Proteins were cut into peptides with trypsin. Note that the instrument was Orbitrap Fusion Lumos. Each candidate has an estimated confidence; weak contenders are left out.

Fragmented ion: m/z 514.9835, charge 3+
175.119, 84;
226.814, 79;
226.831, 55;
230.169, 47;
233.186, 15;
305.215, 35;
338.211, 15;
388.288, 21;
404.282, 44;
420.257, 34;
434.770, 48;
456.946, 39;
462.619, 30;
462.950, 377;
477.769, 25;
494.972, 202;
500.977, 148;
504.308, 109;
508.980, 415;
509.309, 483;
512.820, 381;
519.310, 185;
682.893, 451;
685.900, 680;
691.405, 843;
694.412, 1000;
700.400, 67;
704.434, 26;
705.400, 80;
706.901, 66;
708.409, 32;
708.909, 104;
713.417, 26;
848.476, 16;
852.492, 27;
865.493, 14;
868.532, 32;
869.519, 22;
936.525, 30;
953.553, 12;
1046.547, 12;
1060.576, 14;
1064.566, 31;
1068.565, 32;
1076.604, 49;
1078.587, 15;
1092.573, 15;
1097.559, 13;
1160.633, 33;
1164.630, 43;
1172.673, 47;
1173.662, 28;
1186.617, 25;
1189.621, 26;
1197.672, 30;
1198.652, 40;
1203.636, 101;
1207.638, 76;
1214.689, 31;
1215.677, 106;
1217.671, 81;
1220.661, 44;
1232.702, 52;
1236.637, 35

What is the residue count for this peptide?
Number of residues: 7.

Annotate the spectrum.
175.119 (y(1) +R), 868.532 (y(4) +FNK(+304.21)), 434.770 (y(4)^2+), 512.820 (y(5)^2+ +R), 404.282 (b(1) +(+304.21)-V), 519.310 (b(2) +D), 338.211 (b(3)^2+ +R), 936.525 (b(5) +FN), 704.434 (y(3)-NH3), 504.308 (y(5)-NH3^2+), 508.980 (parent-H2O^3+), 509.309 (parent-NH3^3+), 305.215 (whole tag)

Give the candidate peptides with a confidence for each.
#1 (+304.21)-VDRFNK(+304.21)R	confident, 99%

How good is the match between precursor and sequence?
The calculated m/z equals 514.9835; accordingly, the error equals 0.0 ppm.